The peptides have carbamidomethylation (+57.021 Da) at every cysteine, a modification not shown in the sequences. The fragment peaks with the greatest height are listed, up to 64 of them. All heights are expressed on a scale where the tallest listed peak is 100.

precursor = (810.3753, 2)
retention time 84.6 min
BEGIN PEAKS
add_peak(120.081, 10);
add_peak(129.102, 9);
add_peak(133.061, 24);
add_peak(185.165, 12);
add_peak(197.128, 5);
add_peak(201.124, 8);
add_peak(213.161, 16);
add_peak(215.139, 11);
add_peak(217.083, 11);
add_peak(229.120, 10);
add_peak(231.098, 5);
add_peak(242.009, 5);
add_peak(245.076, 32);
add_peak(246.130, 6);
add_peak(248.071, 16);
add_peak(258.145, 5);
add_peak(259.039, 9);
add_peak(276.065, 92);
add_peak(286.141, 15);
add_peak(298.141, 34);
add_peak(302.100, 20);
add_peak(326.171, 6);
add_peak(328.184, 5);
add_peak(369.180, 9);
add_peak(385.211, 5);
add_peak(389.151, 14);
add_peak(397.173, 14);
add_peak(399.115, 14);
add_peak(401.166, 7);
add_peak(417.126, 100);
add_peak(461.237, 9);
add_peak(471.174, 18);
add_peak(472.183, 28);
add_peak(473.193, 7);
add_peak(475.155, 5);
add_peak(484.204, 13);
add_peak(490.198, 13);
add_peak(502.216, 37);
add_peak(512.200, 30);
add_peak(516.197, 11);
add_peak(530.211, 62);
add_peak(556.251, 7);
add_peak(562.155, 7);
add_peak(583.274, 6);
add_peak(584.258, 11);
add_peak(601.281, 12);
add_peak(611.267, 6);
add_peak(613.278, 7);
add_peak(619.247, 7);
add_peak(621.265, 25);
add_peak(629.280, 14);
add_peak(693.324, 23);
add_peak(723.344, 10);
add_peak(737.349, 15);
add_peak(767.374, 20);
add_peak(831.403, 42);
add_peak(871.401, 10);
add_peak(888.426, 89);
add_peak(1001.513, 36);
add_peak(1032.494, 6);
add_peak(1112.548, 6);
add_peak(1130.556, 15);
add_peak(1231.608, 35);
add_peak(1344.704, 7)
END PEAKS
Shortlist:
- DCITELGPICNAEK | 99%
Molecular formula: C66H110N18O25S2; Matched intensity: 39%; Bonds covered: 8 of 13; Protein: Aromatic-L-amino-acid decarboxylase (ddc, Q7SZR0); Protein positions: 252-265; Species: Danio rerio; Observed mass: 1618.736 Da; Order not shown by the fragments: D1-C2, P8-I9, N11-K14
Ion assignments: 129.102 -> y1-H2O, 248.071 -> a2, 258.145 -> y2-H2O, 276.065 -> b2, 389.151 -> b3, 461.237 -> y4, 472.183 -> b4-H2O, 490.198 -> b4, 619.247 -> b5, 621.265 -> y5, 831.403 -> y7, 871.401 -> y8-NH3, 888.426 -> y8, 1001.513 -> y9, 1112.548 -> y10-H2O, 1130.556 -> y10, 1231.608 -> y11, 1344.704 -> y12

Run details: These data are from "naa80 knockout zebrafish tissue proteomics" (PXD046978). The sample was taken from Danio rerio. Zebrafish carrying CRISPR knockout alleles of naa80, the actin N-terminal acetyltransferase, were used to test whether Naa80 acetylates actins in vivo. Skeletal muscle, heart and gut from wild-type, heterozygous and homozygous (two allele) adult fish were analysed by shotgun proteomics to read actin N-terminal acetylation status. Protease for the digest: trypsin. Instrument used: Orbitrap Exploris 480. Fragmentation used: HCD.